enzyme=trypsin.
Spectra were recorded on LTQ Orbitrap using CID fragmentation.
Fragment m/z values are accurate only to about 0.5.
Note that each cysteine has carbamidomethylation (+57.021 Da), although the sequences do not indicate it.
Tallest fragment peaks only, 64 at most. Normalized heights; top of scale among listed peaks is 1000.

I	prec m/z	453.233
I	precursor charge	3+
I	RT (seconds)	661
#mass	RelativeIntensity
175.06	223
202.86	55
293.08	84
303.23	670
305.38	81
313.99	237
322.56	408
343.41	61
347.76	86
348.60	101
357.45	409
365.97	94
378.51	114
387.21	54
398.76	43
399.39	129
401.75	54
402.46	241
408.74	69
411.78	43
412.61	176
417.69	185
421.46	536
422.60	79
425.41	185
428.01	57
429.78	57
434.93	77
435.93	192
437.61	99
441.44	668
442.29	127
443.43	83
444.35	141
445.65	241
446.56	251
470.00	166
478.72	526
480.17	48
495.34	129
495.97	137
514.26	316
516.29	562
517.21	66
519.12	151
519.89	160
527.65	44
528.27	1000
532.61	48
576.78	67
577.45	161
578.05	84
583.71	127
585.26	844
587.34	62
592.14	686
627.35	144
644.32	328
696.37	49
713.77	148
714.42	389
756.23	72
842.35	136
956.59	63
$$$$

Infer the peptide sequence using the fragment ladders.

The precursor sits at m/z 453.233 with charge 3+, so the neutral mass is 1356.677 Da.

In the y series, reading runs from the C-terminus and begins at water plus a proton (19.018):
y1 175.06: +156.04 = R
y2 303.23: +128.17 = K/Q
y4 516.29: +213.06 = possibly G + R, or N + V (order not shown)
y5 644.32: +128.03 = K/Q
From: last y ion; to: whole peptide (MH+); difference: 713.36 = an unread stretch

b series from the N-terminal end, starting value H+ (1.007):
b? 514.26: +513.25 = an unread stretch
b? 585.26: +71.00 = A
b? 714.42: +129.16 = E
b? 842.35: +127.93 = K/Q
b? 956.59: +114.24 = N
The last b ion falls 383.08 short of MH+ minus water, which corresponds to an unread stretch

Across the two ladders, b 956.59 to the complement of y 303.23: 98.87 = V

Partial sequence: [513.25]AE(K/Q)NV(K/Q)R.

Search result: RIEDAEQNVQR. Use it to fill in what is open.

513.25: RIED, 513.255 by calculation
Total: 1356.675 Da calculated, 1356.677 Da from the precursor.

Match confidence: very strong
What each peak is: 528.27 b9++ | 585.26 b5 | 592.14 b10++ | 303.23 y2 | 516.29 y4 | 421.46 b7++ | 478.72 b8++ | 357.45 b6++ | 322.56 y5++ | 714.42 b6 | 644.32 y5 | 514.26 b4 | 175.06 y1 | 627.35 y5-NH3 | 842.35 b7 | 293.08 b5++ | 517.21 y4 isotope | 956.59 b8 | 387.21 y6++ | 696.37 b6-H2O | 480.17 y8++